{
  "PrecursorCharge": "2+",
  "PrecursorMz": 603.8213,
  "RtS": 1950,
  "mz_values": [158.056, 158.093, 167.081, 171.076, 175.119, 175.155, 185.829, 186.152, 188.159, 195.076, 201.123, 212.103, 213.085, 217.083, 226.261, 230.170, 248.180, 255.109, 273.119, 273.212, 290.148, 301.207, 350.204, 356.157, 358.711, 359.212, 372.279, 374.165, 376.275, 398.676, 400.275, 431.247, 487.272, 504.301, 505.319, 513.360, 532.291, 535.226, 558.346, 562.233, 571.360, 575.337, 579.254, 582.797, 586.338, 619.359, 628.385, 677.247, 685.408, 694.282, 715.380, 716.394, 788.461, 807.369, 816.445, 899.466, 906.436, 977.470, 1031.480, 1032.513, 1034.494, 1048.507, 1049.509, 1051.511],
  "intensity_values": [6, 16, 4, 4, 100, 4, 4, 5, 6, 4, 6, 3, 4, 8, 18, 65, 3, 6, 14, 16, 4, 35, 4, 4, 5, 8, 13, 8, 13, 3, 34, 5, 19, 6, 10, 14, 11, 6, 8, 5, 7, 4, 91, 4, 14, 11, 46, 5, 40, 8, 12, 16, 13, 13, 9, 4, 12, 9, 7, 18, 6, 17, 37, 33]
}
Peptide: [+229.1629]-AVIDGMTDR
Estimated confidence: 99%
Lower-ranked matches: -
Molecular formula: C47[13C]4H88N13[15N]O17S | Bond coverage: 8 of 8 | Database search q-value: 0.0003 | Protein: Tetratricopeptide repeat protein 27 (TTC27, Q6P3X3) | Protein positions: 674-682 | Taxon: Homo sapiens | Precursor neutral mass: 1205.628 Da
Peak labels: y1-NH3 158.093, y1 175.119, TD internal 217.083, tag ion 230.170, y2-NH3 273.119, a1 273.212, y2 290.148, b1 301.207, a2 372.279, y3-NH3 374.165, b2 400.275, b3 513.360, y5-NH3 562.233, y5 579.254, b4 628.385, b5 685.408, y6 694.282, y7 807.369, b6 816.445, y8 906.436, b8 1032.513

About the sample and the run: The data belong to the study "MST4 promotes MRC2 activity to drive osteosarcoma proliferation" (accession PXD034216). Sample species: Homo sapiens. The sample: strain: SaOS-2; material: osteosarcoma cells; tmt mix: MST4 overexpression and empty vector control, three replicates each. Cleavage enzyme: trypsin. Mass spectrometer Orbitrap Fusion, fragmentation HCD.